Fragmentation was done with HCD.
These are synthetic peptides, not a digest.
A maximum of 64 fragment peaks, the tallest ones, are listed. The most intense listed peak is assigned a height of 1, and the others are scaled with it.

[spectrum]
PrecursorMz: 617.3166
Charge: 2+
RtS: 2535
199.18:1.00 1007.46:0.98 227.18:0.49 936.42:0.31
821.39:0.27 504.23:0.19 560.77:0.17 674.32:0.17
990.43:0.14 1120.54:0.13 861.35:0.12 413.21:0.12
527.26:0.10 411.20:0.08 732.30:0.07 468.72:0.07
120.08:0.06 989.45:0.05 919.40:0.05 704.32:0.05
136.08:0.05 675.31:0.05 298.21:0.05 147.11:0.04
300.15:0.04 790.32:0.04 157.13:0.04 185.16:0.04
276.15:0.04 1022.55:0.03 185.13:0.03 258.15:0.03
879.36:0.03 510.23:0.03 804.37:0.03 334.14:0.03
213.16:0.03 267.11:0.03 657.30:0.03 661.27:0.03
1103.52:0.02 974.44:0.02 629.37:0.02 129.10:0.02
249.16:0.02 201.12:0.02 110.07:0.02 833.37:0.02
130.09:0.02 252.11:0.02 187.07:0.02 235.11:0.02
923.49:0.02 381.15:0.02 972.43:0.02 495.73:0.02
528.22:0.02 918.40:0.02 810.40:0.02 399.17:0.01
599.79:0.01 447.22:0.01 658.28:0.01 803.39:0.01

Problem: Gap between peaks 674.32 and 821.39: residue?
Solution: The two peaks differ by 147.07; this matches phenylalanine (F), residue mass 147.07.

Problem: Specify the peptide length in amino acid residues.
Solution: The peptide is 10 residues long.

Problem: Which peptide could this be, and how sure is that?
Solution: LLADFFNHEK (confident)

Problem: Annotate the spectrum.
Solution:
y1	147.11
y2	276.15
y3	413.21
y4	527.26
y5	674.32
y6	821.39
y6(2+)	411.20
y7	936.42
y7(2+)	468.72
y8	1007.46
y8(2+)	504.23
y9	1120.54
y9(2+)	560.77
b2	227.18
b3	298.21
y1-H2O	129.10
y1-NH3	130.09
y2-H2O	258.15
y4-NH3	510.23
y5-NH3	657.30
y6-H2O	803.39
y6-NH3	804.37
y7-H2O	918.40
y7-NH3	919.40
y8-H2O	989.45
y8-NH3	990.43
y9-NH3	1103.52
a2	199.18
internal-LA-CO	157.13
internal-LA	185.13
internal-AD	187.07
internal-NH	252.11
internal-HE	267.11
internal-LAD	300.15
internal-ADF	334.14
internal-NHE	381.15
internal-FNH	399.17
internal-LADF	447.22
internal-FNHE	528.22
imm(H)	110.07
imm(F)	120.08

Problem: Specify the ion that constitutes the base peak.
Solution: Assignment for m/z 199.18: a2, i.e. the first 2 residues (LL), charge 1+, minus CO.